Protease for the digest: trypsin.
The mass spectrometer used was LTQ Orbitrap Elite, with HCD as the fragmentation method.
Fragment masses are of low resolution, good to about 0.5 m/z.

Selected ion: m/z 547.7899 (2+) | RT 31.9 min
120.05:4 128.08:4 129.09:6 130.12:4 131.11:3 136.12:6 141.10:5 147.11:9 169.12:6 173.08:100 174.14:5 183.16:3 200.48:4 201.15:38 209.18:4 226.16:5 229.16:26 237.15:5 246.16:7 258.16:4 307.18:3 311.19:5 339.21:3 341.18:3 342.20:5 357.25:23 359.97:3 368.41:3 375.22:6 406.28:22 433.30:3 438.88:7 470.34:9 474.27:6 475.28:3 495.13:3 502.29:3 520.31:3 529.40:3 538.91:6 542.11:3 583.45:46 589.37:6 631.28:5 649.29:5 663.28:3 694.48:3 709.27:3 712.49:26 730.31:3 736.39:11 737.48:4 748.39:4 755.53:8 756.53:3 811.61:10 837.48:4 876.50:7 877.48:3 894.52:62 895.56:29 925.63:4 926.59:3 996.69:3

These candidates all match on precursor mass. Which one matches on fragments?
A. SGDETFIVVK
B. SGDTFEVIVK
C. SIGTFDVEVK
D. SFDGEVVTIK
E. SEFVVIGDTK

Option: C; peptide: SIGTFDVEVK. b and y ions matched: 3 for A, 4 for B, 11 for C, 1 for D and 1 for E.

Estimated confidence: 99%
Peak annotations:
120.05,F immonium
129.09,y1-18
147.11,y1
173.08,a2
183.16,b2-18
201.15,b2
229.16,y2-17
246.16,y2
258.16,b3
341.18,b4-18
357.25,y3-18
375.22,y3
474.27,y4
589.37,y5
736.39,y6
737.48,y6 isotope
837.48,y7
876.50,y8-18
894.52,y8
895.56,y8 isotope